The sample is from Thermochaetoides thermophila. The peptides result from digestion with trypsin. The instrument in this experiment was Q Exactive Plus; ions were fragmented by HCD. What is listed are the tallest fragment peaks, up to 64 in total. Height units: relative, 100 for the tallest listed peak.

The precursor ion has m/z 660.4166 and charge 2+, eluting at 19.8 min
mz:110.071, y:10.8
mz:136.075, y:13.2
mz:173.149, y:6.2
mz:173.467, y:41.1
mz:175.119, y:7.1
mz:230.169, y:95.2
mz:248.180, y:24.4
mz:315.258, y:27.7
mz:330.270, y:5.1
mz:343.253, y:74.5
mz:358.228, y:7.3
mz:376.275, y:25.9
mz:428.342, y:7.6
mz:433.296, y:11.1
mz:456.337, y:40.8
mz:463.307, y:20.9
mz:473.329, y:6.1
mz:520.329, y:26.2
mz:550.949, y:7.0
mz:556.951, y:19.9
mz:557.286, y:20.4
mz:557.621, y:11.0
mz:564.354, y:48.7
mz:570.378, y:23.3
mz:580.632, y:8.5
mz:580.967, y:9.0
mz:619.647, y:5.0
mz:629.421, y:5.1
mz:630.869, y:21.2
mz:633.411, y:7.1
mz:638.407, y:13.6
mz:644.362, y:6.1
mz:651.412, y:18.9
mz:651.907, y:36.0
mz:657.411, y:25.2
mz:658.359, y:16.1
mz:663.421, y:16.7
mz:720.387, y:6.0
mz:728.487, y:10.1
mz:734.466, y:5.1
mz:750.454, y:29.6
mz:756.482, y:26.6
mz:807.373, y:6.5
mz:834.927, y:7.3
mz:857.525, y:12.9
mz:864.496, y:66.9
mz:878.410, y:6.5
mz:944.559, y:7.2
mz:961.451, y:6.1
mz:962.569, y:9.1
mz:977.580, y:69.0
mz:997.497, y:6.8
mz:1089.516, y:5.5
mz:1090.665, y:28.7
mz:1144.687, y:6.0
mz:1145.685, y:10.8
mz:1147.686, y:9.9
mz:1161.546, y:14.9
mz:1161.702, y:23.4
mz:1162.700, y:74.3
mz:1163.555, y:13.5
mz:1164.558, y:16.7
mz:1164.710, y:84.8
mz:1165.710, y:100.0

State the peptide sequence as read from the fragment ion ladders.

The precursor has m/z 660.4166 and charge 2+, which gives a neutral mass of 1318.819 Da.

y series from the C-terminal end, starting value H2O + H+ (19.018):
y1 376.275: +357.257 = K(+229.16)
y2 463.307: +87.032 = S
y3 564.354: +101.047 = T
y4 663.421: +99.067 = V
y5 750.454: +87.033 = S
y6 864.496: +114.042 = N
y7 977.580: +113.084 = L/I
Final y -> MH+: 342.25 = L/I with the terminal +229.16

b ladder from the N-terminus, baseline proton = 1.007:
b1 343.253: +342.246 = L/I with the terminal +229.16
b2 456.337: +113.084 = L/I
b3 570.378: +114.041 = N
b4 657.411: +87.033 = S
b5 756.482: +99.071 = V
b6 857.525: +101.043 = T
b7 944.559: +87.034 = S
Gap from the last b ion to MH+ - H2O: 357.26 = K(+229.16)

It matches [TMT6plex]-LINSVTSK[TMT6plex], which is 1318.823 Da by calculation. These steps cannot tell L from I.

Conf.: 99%
Ion assignments:
* 376.275 = y(1)
* 463.307 = y(2)
* 564.354 = y(3)
* 663.421 = y(4)
* 750.454 = y(5)
* 864.496 = y(6)
* 977.580 = y(7)
* 343.253 = b(1)
* 456.337 = b(2)
* 570.378 = b(3)
* 657.411 = b(4)
* 756.482 = b(5)
* 857.525 = b(6)
* 944.559 = b(7)
* 315.258 = a(1)
* 428.342 = a(2)
* 629.421 = a(4)
* 728.487 = a(5)
* 651.412 = precursor-18^2
* 651.907 = precursor-17^2
* 230.169 = intact tag